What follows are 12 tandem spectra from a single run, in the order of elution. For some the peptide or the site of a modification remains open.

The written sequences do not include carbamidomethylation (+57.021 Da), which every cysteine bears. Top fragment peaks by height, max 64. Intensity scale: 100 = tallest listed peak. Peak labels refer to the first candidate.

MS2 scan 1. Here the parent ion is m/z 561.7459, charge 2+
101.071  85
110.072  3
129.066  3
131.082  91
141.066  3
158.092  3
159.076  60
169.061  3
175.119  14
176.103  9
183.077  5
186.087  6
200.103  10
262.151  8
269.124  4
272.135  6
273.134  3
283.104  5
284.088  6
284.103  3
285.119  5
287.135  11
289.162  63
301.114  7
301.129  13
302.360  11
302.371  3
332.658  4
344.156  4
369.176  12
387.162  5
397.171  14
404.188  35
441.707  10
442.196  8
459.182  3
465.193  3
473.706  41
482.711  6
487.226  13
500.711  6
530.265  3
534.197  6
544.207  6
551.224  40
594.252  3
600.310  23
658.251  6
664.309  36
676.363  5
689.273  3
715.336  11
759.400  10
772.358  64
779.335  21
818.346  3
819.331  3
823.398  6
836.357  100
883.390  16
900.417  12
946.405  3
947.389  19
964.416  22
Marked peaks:
175.12  y_1
289.16  y_2
404.19  y_3
551.22  y_4
664.31  y_5
332.66  y_5++
779.34  y_6
836.36  y_7
964.42  y_8
482.71  y_8++
159.08  b_2
287.14  b_3
344.16  b_4
459.18  b_5
158.09  y_1-NH3
272.14  y_2-NH3
387.16  y_3-NH3
487.23  y_4-CH4SO
534.20  y_4-NH3
600.31  y_5-CH4SO
715.34  y_6-CH4SO
772.36  y_7-CH4SO
818.35  y_7-H2O
819.33  y_7-NH3
900.42  y_8-CH4SO
946.41  y_8-H2O
947.39  y_8-NH3
473.71  y_8-H2O++
141.07  b_2-H2O
269.12  b_3-H2O
131.08  a_2
186.09  internal QG
200.10  internal AQ
301.11  internal QGD
101.07  imm(Q)
Best hit: SAQGDLM[Oxidation]DNR
ID confidence: 99%
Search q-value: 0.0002
Source protein: Lpg1974 family pore-forming outer membrane protein (O6C86_10850, A0AAP3HGA8)
Protein positions: 111-120
Measured neutral mass: 1121.477 Da

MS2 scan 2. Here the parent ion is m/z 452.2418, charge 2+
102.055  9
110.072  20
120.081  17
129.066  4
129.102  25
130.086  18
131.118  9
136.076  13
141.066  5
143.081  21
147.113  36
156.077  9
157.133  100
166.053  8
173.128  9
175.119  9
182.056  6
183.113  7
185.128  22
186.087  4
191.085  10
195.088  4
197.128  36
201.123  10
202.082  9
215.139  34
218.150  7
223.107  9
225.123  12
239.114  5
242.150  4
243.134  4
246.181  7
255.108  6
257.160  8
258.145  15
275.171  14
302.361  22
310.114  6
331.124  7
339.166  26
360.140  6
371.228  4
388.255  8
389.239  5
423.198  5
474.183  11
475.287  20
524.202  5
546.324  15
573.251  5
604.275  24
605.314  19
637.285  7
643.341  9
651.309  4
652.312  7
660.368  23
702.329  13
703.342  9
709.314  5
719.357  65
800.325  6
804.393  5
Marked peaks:
147.11  y_1
246.18  y_2
389.24  y_3
605.31  y_5
719.36  y_6
185.13  b_2
129.10  y_1-H2O
130.09  y_1-NH3
371.23  y_3-H2O
702.33  y_6-NH3
157.13  a_2
331.12  internal NSE
360.14  internal SEE[Methyl]
474.18  internal NSEE[Methyl]
102.06  imm(E)
Best hit: ALNSEE[Methyl]VK
ID confidence: 90%
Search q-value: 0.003
Measured neutral mass: 902.469 Da

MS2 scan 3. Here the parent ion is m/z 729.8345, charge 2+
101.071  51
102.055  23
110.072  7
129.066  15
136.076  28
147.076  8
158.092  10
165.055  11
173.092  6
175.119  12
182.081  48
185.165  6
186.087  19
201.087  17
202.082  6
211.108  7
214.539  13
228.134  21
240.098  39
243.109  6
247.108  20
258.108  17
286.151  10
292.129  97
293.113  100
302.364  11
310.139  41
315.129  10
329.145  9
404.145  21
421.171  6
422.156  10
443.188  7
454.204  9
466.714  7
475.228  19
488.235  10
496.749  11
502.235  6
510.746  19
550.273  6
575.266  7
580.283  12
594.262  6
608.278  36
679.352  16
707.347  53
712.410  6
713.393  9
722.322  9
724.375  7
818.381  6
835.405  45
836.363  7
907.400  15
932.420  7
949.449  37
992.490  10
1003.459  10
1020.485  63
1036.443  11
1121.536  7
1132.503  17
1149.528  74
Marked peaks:
182.08  y_1
310.14  y_2
228.13  b_2
608.28  b_5
707.35  b_6
835.41  b_7
949.45  b_8
475.23  b_8++
1020.49  b_9
510.75  b_9++
1149.53  b_10
575.27  b_10++
292.13  y_2-H2O
293.11  y_2-NH3
421.17  y_3-H2O
422.16  y_3-NH3
211.11  b_2-NH3
818.38  b_7-NH3
932.42  b_8-NH3
466.71  b_8-NH3++
1003.46  b_9-NH3
502.24  b_9-NH3++
1132.50  b_10-NH3
580.28  a_5
679.35  a_6
992.49  a_9
1121.54  a_10
158.09  internal NA-CO
173.09  internal AE-CO
186.09  internal NA
201.09  internal AE
240.10  internal EQ-H2O
243.11  internal NQ
258.11  internal EQ
315.13  internal NAE
329.15  internal AEQ
443.19  internal QNAE
101.07  imm(Q)
102.06  imm(E)
110.07  imm(H)
136.08  imm(Y)
Best hit: INQDHVQNAEQY
ID confidence: 99%
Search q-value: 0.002
Measured neutral mass: 1457.654 Da

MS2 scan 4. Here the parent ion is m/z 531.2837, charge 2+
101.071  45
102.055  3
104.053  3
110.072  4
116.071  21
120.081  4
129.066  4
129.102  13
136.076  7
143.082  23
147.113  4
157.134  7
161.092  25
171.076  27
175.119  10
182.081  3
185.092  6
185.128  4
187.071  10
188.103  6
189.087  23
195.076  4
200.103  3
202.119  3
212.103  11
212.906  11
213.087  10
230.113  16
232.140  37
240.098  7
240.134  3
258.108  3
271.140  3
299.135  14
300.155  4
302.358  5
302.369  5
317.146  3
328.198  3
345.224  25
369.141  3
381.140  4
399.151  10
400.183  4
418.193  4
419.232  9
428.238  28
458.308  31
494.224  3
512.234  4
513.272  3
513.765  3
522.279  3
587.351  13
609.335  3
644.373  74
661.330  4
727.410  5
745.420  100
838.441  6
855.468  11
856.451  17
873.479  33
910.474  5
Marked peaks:
175.12  y_1
232.14  y_2
345.22  y_3
458.31  y_4
587.35  y_5
644.37  y_6
745.42  y_7
873.48  y_8
189.09  b_2
317.15  b_3
418.19  b_4
328.20  y_3-NH3
727.41  y_7-H2O
855.47  y_8-H2O
856.45  y_8-NH3
428.24  y_8-H2O++
171.08  b_2-H2O
299.14  b_3-H2O
400.18  b_4-H2O
161.09  a_2
522.28  precursor-H2O++
187.07  internal GE
202.12  internal TQ-CO
212.10  internal TQ-H2O
230.11  internal TQ
300.16  internal GEL
101.07  imm(Q)
102.06  imm(E)
Best hit: STQTGELLGR
ID confidence: 99%
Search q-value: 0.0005
Source protein: Outer membrane protein assembly factor BamB (bamB, Q5X521)
Protein positions: 342-351
Measured neutral mass: 1060.553 Da

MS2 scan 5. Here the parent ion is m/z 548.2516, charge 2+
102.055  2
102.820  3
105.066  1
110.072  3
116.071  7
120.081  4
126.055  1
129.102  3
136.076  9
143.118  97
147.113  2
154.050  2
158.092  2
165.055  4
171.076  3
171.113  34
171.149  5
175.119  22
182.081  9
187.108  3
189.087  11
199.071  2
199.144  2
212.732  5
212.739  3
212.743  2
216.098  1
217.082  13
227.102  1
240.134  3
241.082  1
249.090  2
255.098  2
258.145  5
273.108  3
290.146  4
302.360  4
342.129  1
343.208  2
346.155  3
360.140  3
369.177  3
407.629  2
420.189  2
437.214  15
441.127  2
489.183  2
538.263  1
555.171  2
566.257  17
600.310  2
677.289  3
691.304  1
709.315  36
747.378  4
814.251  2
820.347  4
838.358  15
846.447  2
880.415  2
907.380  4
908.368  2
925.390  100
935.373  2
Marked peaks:
175.12  y_1
290.15  y_2
437.21  y_3
566.26  y_4
709.32  y_5
838.36  y_6
925.39  y_7
171.11  b_2
258.15  b_3
158.09  y_1-NH3
420.19  y_3-NH3
691.30  y_5-H2O
346.16  y_5-H2O++
820.35  y_6-H2O
907.38  y_7-H2O
908.37  y_7-NH3
240.13  b_3-H2O
369.18  b_4-H2O
143.12  a_2
187.11  internal VS
189.09  internal SE-CO
199.07  internal SE-H2O
217.08  internal SE
255.10  internal EE[Methyl]-H2O
273.11  internal EE[Methyl]
342.13  internal SEE[Methyl]-H2O
360.14  internal SEE[Methyl]
489.18  internal SEE[Methyl]E
102.06  imm(E)
120.08  imm(F)
Best hit: AVSEE[Methyl]EFDR
ID confidence: 90%
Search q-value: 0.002
Measured neutral mass: 1094.489 Da

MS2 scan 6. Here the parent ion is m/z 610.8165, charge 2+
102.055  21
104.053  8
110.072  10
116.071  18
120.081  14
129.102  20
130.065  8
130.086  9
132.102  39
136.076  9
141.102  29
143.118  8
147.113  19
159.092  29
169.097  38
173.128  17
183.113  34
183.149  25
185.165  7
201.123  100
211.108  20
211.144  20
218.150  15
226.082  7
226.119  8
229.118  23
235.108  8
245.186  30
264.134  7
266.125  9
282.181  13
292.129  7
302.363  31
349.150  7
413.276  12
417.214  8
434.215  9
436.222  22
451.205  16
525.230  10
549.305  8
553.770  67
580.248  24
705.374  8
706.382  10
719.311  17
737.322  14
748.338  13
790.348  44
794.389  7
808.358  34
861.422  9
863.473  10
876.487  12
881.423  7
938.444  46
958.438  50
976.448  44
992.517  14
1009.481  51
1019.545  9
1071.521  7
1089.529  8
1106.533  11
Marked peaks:
147.11  y_1
218.15  y_2
436.22  y_4
549.31  y_5
794.39  y_7
881.42  y_8
938.44  y_9
1009.48  y_10
1106.53  y_11
553.77  y_11++
211.14  b_2
282.18  b_3
129.10  y_1-H2O
130.09  y_1-NH3
201.12  y_2-NH3
183.15  a_2
226.12  internal PAG
104.05  imm(M)
Best hit: LPAGSNMISMAK with an M+1 precursor
ID confidence: 99%
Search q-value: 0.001
Measured neutral mass: 1219.618 Da (M+1 peak)

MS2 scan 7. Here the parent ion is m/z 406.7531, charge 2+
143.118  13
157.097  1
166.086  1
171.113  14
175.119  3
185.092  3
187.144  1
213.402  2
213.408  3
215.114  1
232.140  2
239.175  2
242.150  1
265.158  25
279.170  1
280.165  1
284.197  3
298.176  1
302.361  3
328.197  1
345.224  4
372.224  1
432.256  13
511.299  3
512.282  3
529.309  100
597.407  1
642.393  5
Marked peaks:
175.12  y_1
232.14  y_2
345.22  y_3
432.26  y_4
529.31  y_5
265.16  y_5++
642.39  y_6
171.11  b_2
284.20  b_3
215.11  y_2-NH3
328.20  y_3-NH3
511.30  y_5-H2O
512.28  y_5-NH3
143.12  a_2
157.10  internal PS-CO
185.09  internal PS
280.17  internal IPS-H2O
298.18  internal IPS
Best hit: GLIPSIGR
ID confidence: 99%
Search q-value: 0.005
Measured neutral mass: 811.492 Da

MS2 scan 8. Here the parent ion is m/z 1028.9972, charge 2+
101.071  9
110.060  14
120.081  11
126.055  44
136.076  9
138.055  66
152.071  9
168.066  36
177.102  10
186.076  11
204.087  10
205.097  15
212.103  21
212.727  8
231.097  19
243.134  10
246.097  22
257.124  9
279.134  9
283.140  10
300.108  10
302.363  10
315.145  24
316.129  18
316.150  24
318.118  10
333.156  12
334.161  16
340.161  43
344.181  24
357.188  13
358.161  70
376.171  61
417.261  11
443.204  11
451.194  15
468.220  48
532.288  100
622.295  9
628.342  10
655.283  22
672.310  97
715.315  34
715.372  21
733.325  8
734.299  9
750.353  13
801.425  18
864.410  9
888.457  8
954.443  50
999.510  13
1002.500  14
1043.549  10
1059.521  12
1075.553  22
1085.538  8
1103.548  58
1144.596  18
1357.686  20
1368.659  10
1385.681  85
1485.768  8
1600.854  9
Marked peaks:
205.10  y_1
333.16  y_2
672.31  y_5
954.44  y_8
417.26  b_3
532.29  b_4
801.43  b_7
888.46  b_8
1002.50  b_9
1103.55  b_10
1385.68  b_13
315.15  y_2-H2O
316.13  y_2-NH3
443.20  y_3-H2O
655.28  y_5-NH3
1085.54  b_10-H2O
1368.66  b_13-NH3
1075.55  a_10
1357.69  a_13
283.14  internal PGQ
340.16  internal QPN
468.22  internal QPNQ
622.30  internal PGQPNQ
101.07  imm(Q)
120.08  imm(F)
Best hit: RLFDPTASNTPGQPNQQW
ID confidence: 99%
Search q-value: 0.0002
Measured neutral mass: 2055.980 Da

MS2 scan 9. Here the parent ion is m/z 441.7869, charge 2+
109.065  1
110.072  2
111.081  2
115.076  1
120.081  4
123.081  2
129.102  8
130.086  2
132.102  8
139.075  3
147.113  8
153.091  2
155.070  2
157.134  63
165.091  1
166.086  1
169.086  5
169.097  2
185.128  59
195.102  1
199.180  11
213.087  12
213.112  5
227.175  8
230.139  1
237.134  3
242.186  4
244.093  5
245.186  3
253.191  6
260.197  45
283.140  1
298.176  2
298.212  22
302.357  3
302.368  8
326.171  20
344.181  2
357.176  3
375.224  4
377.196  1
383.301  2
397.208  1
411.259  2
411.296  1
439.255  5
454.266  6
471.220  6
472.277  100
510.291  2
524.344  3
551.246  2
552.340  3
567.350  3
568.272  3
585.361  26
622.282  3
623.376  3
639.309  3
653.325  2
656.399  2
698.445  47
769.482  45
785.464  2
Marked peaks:
147.11  y_1
260.20  y_2
375.22  y_3
472.28  y_4
585.36  y_5
698.45  y_6
769.48  y_7
185.13  b_2
298.21  b_3
411.30  b_4
623.38  b_6
129.10  y_1-H2O
130.09  y_1-NH3
242.19  y_2-H2O
454.27  y_4-H2O
567.35  y_5-H2O
157.13  a_2
383.30  a_4
199.18  internal LL-CO
213.09  internal PD
227.18  internal LL
326.17  internal LPD
439.26  internal LLPD
Best hit: IALLPDLK
ID confidence: 99%
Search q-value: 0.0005
Measured neutral mass: 881.559 Da

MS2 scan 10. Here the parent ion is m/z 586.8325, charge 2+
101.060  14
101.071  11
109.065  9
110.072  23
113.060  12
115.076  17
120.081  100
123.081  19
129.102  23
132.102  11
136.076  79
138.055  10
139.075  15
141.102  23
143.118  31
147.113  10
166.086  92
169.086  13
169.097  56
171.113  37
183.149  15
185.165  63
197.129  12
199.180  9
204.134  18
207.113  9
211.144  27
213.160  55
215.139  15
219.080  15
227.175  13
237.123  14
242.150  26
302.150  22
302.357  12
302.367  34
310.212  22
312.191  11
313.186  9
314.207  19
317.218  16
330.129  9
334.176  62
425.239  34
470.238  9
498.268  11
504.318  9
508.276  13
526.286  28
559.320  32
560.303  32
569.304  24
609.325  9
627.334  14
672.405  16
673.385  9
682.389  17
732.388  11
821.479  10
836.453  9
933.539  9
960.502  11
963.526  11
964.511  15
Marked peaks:
166.09  y_1
237.12  y_2
334.18  y_3
960.50  y_9
213.16  b_2
314.21  b_3
821.48  b_8-H2O
185.17  a_2
310.21  internal PLV
312.19  internal ITP
425.24  internal PLVD
526.29  internal PLVDT
120.08  imm(F)
Best hit: VITPLVDTPAF
ID confidence: 99%
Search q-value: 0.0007
Measured neutral mass: 1171.650 Da

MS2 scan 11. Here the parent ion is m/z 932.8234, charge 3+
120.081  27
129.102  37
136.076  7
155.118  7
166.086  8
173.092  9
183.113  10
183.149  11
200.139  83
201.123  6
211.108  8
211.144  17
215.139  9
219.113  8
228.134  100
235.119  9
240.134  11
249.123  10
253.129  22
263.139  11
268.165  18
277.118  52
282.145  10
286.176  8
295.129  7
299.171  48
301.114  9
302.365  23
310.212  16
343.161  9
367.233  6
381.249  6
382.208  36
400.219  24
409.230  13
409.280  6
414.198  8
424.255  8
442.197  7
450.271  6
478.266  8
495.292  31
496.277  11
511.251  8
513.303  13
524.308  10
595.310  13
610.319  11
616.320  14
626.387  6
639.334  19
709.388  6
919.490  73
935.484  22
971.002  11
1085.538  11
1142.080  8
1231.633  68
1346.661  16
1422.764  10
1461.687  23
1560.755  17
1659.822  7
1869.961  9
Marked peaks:
709.39  y_6
228.13  b_2
1231.63  b_11
616.32  b_11++
129.10  y_1-H2O
201.12  y_2-NH3
610.32  y_11-NH3++
211.11  b_2-NH3
1869.96  b_17-H2O
935.48  b_17-H2O++
971.00  b_18-H2O++
200.14  a_2
400.22  internal QSLA
120.08  imm(F)
Best hit: QVLSCKESVLSSIQQSLAQSEFKAK with an M+1 precursor
ID confidence: 35%
Other contenders: QVLSCKESVLSSIQ[Deamidated]QSLAQSEFKAK, 10%; QVLSCKESVLSSIQQSLAQ[Deamidated]SEFKAK, 10%; QVLSCKESVLSSIQQ[Deamidated]SLAQSEFKAK, 5%
Measured neutral mass: 2795.448 Da (M+1 peak)

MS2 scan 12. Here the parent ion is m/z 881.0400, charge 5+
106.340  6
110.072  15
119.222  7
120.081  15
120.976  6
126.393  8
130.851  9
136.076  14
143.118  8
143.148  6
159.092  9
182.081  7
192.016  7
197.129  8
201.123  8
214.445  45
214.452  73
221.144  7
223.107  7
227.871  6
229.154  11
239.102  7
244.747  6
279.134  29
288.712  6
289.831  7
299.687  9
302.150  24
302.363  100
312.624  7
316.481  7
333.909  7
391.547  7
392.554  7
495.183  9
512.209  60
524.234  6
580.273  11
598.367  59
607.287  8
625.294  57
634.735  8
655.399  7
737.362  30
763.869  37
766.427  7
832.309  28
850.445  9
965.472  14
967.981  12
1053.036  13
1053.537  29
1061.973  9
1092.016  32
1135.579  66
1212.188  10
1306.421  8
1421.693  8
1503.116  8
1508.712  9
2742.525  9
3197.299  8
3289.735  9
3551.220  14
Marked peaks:
598.37  y_5
299.69  y_5++
1135.58  y_10
967.98  y_17++
1053.04  y_19++
1092.02  b_20++
524.23  b_5-H2O
737.36  b_14-H2O++
110.07  imm(H)
120.08  imm(F)
136.08  imm(Y)
159.09  imm(W)
1053.54  y_19++ isotope
Best hit: LPDTDRWALSAGAHYQATNNIGLDIGYTHLFTSSDPVINR with an M+1 precursor
ID confidence: 60%
Measured neutral mass: 4400.164 Da (M+1 peak)

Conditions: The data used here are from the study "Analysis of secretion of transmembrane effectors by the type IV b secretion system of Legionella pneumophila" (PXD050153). The specimen is from Legionella pneumophila. The peptides come from proteins digested with trypsin. Fragmentation by HCD; spectra measured on Q Exactive.